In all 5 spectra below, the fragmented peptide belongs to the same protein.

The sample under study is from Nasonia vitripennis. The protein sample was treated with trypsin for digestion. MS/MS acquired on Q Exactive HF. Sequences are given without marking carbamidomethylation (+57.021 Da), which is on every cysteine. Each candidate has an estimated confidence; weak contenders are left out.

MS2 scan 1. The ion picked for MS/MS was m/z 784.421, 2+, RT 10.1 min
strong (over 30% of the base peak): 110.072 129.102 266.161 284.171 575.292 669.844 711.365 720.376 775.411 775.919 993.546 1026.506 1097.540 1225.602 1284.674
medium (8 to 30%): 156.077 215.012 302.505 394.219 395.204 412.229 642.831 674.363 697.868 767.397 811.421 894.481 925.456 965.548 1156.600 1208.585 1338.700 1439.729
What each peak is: y2 = 284.17; y3 = 412.23; y4 = 575.29; y5 = 674.36; y6 = 811.42; y7 = 925.46; y8 = 1026.51; y9 = 1097.54; y10 = 1225.60; y11 = 1338.70; y11^2+ = 669.84; y12 = 1439.73; y12^2+ = 720.38; b8 = 894.48; b9 = 993.55; b10 = 1156.60; b11 = 1284.67; b11^2+ = 642.83; b12^2+ = 711.37; y1-18 = 129.10; y2-18 = 266.16; y3-18 = 394.22; y3-17 = 395.20; y10-17 = 1208.59; a9 = 965.55; precursor-18^2+ = 775.41; precursor-17^2+ = 775.92; H immonium = 110.07
Interpretation: KTIQATNHVYQHK (0.99)

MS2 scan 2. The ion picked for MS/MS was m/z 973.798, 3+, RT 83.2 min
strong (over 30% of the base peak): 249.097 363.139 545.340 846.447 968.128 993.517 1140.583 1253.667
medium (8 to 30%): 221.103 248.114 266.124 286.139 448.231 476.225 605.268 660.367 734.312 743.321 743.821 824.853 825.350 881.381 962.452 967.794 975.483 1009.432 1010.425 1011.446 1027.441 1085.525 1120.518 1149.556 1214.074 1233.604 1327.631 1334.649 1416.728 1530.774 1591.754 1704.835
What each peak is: y4 = 545.34; y5 = 660.37; y6 = 846.45; y7 = 993.52; y8 = 1140.58; y9 = 1253.67; y10 = 1416.73; y11 = 1530.77; y17^2+ = 1149.56; y18^2+ = 1214.07; y20^2+ = 1327.63; b2 = 266.12; b8 = 1027.44; b2-18 = 248.11; b2-17 = 249.10; b3-17 = 363.14; b4-17 = 476.23; b5-17 = 605.27; b6-17 = 734.31; b7-17 = 881.38; b8-18 = 1009.43; b8-17 = 1010.43; b12-18^2+ = 743.32; b12-17^2+ = 743.82; b13-18^2+ = 824.85; b13-17^2+ = 825.35; precursor-18^3+ = 967.79; precursor-17^3+ = 968.13
Interpretation: QHNLEEFEFSQNYLFFWDKIER (0.99)

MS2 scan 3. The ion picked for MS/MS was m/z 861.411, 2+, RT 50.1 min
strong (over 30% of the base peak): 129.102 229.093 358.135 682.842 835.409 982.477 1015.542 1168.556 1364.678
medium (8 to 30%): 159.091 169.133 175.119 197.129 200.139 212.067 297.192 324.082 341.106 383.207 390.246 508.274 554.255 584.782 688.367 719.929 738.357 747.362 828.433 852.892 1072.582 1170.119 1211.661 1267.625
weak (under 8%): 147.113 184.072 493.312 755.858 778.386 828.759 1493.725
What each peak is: y1 = 175.12; y3 = 390.25; y6 = 778.39; y7 = 835.41; y8 = 982.48; y9 = 1168.56; y9^2+ = 584.78; y10 = 1267.63; y11 = 1364.68; y11^2+ = 682.84; y12 = 1493.73; y12^2+ = 747.36; b2 = 229.09; b3 = 358.14; b5 = 554.26; y12-18^2+ = 738.36; b2-17 = 212.07; b3-17 = 341.11; precursor-17^2+ = 852.89; int(PV-28) = 169.13; int(PV) = 197.13; int(PVW) = 383.21; W immonium = 159.09
Interpretation: NNEPVWFGCEVSKR (0.90)

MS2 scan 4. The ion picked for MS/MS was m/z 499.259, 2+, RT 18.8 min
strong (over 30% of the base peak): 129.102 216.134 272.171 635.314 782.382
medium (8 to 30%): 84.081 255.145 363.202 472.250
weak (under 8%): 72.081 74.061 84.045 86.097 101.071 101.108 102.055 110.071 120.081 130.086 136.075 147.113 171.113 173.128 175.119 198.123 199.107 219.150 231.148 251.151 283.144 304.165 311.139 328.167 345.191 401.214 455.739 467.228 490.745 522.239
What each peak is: y1 = 175.12; y2 = 272.17; y3 = 401.21; y4 = 472.25; y5 = 635.31; y6 = 782.38; y7^2+ = 455.74; b2 = 216.13; b3 = 363.20; y2-17 = 255.15; b2-18 = 198.12; b2-17 = 199.11; b3-18 = 345.19; precursor-17^2+ = 490.75; int(FY-28) = 283.14; int(FY) = 311.14; E-18 immonium = 84.05; K-17 immonium = 84.08; K immonium = 101.11; E immonium = 102.06; F immonium = 120.08; Y immonium = 136.08
Interpretation: SKFYAEPR (0.99)

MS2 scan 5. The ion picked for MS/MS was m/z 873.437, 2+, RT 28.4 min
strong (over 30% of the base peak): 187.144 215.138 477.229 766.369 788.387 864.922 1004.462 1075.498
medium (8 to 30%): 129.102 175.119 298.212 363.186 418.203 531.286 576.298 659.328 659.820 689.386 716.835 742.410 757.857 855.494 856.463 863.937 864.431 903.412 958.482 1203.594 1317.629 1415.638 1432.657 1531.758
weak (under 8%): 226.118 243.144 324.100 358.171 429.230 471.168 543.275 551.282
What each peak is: y1 = 175.12; y3 = 418.20; y4 = 531.29; y6 = 788.39; y7 = 903.41; y8 = 1004.46; y9 = 1075.50; y10 = 1203.59; y11 = 1317.63; y12 = 1432.66; y12^2+ = 716.84; y13^2+ = 766.37; b2 = 215.14; b4 = 429.23; b5 = 543.28; b7 = 742.41; b9 = 958.48; y12-17 = 1415.64; y13-17^2+ = 757.86; a2 = 187.14; precursor-18^2+ = 864.43; precursor-17^2+ = 864.92; int(NK) = 243.14; int(DNK) = 358.17
Interpretation: TLVDNKATDEQINER (0.99)

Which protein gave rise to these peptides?
Bleomycin hydrolase (100117484, A0A7M7H9Q7).

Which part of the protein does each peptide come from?
SKFYAEPR (19-26), KTIQATNHVYQHK (47-59), QHNLEEFEFSQNYLFFWDKIER (92-113), TLVDNKATDEQINER (197-211), NNEPVWFGCEVSKR (321-334).

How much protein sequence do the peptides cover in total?
covered=72; length=457 residues; coverage=16%